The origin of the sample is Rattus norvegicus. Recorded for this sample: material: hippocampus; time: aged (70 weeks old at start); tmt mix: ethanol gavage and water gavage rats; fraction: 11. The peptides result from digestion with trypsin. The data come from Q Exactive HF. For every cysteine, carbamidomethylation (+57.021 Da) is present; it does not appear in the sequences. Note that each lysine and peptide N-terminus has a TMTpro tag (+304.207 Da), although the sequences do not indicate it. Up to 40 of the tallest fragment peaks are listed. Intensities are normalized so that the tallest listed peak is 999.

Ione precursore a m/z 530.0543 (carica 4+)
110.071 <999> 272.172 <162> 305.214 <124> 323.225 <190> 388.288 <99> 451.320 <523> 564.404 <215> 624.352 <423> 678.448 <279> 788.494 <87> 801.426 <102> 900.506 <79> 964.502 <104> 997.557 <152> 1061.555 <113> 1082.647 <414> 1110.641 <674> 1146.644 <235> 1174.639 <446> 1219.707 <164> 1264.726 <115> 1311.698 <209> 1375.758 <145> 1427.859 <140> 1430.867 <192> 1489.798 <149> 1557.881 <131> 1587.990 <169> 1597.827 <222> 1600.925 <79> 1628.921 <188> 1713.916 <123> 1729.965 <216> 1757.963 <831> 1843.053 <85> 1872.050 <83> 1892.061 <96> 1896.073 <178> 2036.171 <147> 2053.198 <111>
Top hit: MRPQM(ox)PIHQNLK
ID confidence: tentative
Other possibilities: M(ox)RPQMPIHQNLK - tentative
Too few site-determining ions to place the modification firmly.
What each peak is (best match): y1 (451.320), y2 (564.404), y3 (678.448), b5 (964.502), b6 (1061.555), b7 (1174.639), b8 (1311.698), y4-H2O (788.494), b5-CH4SO (900.506), b6-CH4SO (997.557), b7-CH4SO (1110.641), b9-CH4SO (1375.758), b10-CH4SO (1489.798), a7 (1146.644), H immonium (110.071), tag ion (305.214)